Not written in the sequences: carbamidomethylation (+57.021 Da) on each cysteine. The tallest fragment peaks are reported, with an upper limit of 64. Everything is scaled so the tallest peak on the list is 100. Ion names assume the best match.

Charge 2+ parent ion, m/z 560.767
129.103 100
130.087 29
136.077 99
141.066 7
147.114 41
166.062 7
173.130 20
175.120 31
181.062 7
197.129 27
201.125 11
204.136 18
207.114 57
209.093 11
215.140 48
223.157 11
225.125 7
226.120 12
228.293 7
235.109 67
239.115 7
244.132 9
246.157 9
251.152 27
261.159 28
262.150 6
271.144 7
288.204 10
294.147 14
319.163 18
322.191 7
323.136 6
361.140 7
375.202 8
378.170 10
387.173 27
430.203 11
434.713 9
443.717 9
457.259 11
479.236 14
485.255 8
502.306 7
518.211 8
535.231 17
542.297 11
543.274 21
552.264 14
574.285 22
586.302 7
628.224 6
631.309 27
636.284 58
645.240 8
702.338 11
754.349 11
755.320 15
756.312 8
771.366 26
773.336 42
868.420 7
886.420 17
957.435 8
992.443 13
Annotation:
y1	147.114
y2	261.159
y3	375.202
y4	535.231
y5	636.284
y6	773.336
y6++	387.173
y7	886.420
y7++	443.717
y8++	479.236
b2	235.109
b4	485.255
b5	586.302
y1-H2O	129.103
y1-NH3	130.087
y2-NH3	244.132
y4-NH3	518.211
y6-H2O	755.320
y6-NH3	756.312
y6-H2O++	378.170
y7-H2O	868.420
y7-H2O++	434.713
a2	207.114
a4	457.259
prec-NH3++	552.264
internal LH-CO	223.157
internal HT	239.115
internal LH	251.152
internal ALH	322.191
imm. Y	136.077
Best hit: YALHTCNNK
Posterior probability: 99%
PTMs: only the fixed ones
Molecular formula: C47H73N15O15S
From protein: Fascin (A0A8R2M300)
Position in protein: 203-211
Measured neutral mass: 1119.519 Da

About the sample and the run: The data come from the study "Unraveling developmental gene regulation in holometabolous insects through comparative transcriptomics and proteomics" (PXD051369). The analysed material came from Bombyx mori. Sample conditions: material: whole animal; time: egg, freshly laid (white); stage: egg. The digestion used trypsin. Precursors were fragmented using HCD; instrument: Orbitrap Exploris 480.